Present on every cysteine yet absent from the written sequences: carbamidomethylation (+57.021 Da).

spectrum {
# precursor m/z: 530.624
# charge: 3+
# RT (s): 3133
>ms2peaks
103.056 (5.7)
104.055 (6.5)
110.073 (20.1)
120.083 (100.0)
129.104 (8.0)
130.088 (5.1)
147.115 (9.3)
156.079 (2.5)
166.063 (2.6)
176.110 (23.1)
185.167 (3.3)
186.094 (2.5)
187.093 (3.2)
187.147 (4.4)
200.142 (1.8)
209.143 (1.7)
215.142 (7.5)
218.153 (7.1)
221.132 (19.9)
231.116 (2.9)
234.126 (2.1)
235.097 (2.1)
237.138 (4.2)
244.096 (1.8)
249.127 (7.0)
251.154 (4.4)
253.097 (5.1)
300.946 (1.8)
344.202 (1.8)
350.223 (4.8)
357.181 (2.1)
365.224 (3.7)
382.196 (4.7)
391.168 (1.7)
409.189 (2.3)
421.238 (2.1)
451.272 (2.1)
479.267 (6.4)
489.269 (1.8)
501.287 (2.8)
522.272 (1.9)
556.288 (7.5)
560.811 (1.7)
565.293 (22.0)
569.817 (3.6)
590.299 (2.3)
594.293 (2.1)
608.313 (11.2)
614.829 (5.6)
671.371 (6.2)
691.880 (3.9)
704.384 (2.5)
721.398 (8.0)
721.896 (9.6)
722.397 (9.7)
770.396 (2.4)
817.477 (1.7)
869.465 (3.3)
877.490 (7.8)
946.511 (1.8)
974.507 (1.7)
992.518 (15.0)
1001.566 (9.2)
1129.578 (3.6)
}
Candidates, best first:
  FTLVHN(+0.98)GVIENFAK, high, 99%
PTMs: deamidation on N6; Formula: C74H112N18O21; Theoretical neutral mass: 1588.8249 Da; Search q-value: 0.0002; Protein: Glutamine--fructose-6-phosphate aminotransferase [isomerizing] (glmS, A0A5F0MH84); Residues: 95-108; Protein's organism: Carnobacterium divergens; Measured neutral mass: 1588.850 Da
Assignments: 110.073 [imm H]; 120.083 [imm F]; 129.104 [y1-18]; 130.088 [y1-17]; 147.115 [y1]; 187.147 [internal TL-28]; 200.142 [y2-18]; 209.143 [internal VH-28]; 215.142 [internal TL]; 218.153 [y2]; 221.132 [a2]; 231.116 [b2-18]; 237.138 [internal VH]; 244.096 [internal EN]; 249.127 [b2]; 253.097 [internal HN(+0.98)]; 344.202 [b3-18]; 350.223 [internal LVH]; 357.181 [internal IEN]; 365.224 [y3]; 391.168 [internal ENF]; 409.189 [internal VHN(+0.98)G]; 451.272 [internal TLVH]; 479.267 [y4]; 556.288 [y10-18^2+]; 565.293 [y10^2+]; 590.299 [y5-18]; 608.313 [y5]; 614.829 [y11^2+]; 671.371 [y12^2+]; 721.398 [y6]; 721.896 [y13^2+]; 722.397 [y13^2+ isotope]; 770.396 [b7]; 869.465 [b8]; 877.490 [y8]; 974.507 [y9-18]; 992.518 [y9]; 1129.578 [y10]

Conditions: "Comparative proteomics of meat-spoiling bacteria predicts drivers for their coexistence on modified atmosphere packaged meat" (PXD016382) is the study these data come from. Experimental condition: material: bacterial cells; medium: meat simulation medium; time: exponential growth phase. Digestion protease: trypsin. The mass spectrometer used was Q Exactive HF-X, with HCD as the fragmentation method.